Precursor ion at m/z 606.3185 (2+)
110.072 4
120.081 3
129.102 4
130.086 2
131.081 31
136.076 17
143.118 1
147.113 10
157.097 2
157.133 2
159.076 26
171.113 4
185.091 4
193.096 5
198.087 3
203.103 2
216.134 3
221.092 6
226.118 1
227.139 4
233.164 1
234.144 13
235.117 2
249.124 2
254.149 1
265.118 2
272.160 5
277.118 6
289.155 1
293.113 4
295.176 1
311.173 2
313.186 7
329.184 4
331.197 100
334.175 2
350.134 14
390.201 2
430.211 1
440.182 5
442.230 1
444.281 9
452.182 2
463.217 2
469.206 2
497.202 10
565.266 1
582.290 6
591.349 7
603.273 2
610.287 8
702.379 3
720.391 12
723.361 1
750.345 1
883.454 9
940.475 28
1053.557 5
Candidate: SALGYEFIPSK (confidence 99%)
PTMs: none; Elemental formula: C57H86N12O17; Cleavages seen: 9 of 10; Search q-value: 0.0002; Organism: Aedes aegypti; Observed mass: 1210.622 Da
Assignments: 147.113 y1 | 234.144 y2 | 331.197 y3 | 444.281 y4 | 591.349 y5 | 720.391 y6 | 883.454 y7 | 442.230 y7^2+ | 940.475 y8 | 1053.557 y9 | 159.076 b2 | 272.160 b3 | 329.184 b4 | 129.102 y1-18 | 130.086 y1-17 | 216.134 y2-18 | 313.186 y3-18 | 702.379 y6-18 | 254.149 b3-18 | 311.173 b4-18 | 603.273 b6-18 | 750.345 b7-18 | 131.081 a2 | 143.118 LG-28 internal | 157.097 PS-28 internal | 171.113 LG internal | 185.091 PS internal | 193.096 GY-28 internal | 221.092 GY internal | 249.124 EF-28 internal | 265.118 YE-28 internal | 277.118 EF internal | 293.113 YE internal | 334.175 LGY internal | 350.134 GYE internal | 390.201 EFI internal | 440.182 YEF internal | 463.217 LGYE internal | 497.202 GYEF internal | 120.081 Imm-F | 136.076 Imm-Y

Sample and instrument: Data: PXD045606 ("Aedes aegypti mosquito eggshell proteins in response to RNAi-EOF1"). The sample derives from Aedes aegypti aegypti. The protease here was trypsin. Data acquired on Q Exactive Plus.